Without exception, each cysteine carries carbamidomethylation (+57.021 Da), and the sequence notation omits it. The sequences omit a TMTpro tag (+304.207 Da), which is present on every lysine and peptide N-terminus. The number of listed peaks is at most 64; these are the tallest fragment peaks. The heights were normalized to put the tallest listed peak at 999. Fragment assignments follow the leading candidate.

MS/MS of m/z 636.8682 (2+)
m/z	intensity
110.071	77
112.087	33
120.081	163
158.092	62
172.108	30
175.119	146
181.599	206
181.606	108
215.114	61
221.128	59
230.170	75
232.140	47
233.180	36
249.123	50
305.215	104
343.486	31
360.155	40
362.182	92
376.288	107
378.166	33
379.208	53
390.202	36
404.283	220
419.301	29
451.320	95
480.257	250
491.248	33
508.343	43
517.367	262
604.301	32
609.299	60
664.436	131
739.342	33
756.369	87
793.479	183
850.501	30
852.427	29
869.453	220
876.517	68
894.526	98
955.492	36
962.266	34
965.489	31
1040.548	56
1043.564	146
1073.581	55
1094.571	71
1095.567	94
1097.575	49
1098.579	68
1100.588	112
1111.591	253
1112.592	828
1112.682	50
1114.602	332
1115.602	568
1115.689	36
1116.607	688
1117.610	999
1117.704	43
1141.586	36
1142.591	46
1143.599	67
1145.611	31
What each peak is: 175.119 (y1 +R) | 232.140 (y2 +G) | 379.208 (y3 +F) | 480.257 (y4 +T) | 609.299 (y5 +E) | 756.369 (y6 +F) | 869.453 (y7 +L) | 404.283 (b1 +V) | 517.367 (b2 +L) | 664.436 (b3 +F) | 793.479 (b4 +E) | 894.526 (b5 +T) | 158.092 (y1-NH3) | 215.114 (y2-NH3) | 362.182 (y3-NH3) | 739.342 (y6-NH3) | 852.427 (y7-NH3) | 876.517 (b5-H2O) | 376.288 (a1) | 360.155 (int(FET-H2O)) | 378.166 (int(FET)) | 390.202 (int(LFE)) | 491.248 (int(LFET)) | 112.087 (imm(R-NH3)) | 120.081 (imm(F)) | 305.215 (tag ion)
ID: VLFETFGR, probability 0.99
Error: +1.6 ppm; Intensity explained: 32%; Bond coverage: 7 of 7; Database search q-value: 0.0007; Species: Mus musculus; Observed mass: 1271.722 Da; Order not shown by the fragments: none

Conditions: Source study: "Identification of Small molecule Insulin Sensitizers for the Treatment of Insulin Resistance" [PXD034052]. Sample organism: Mus musculus. Recorded for this sample: multiplex: pooled TMTpro-16plex channels of mixed experimental conditions. Cleaved with trypsin. Spectra from Orbitrap Eclipse, fragmentation method HCD.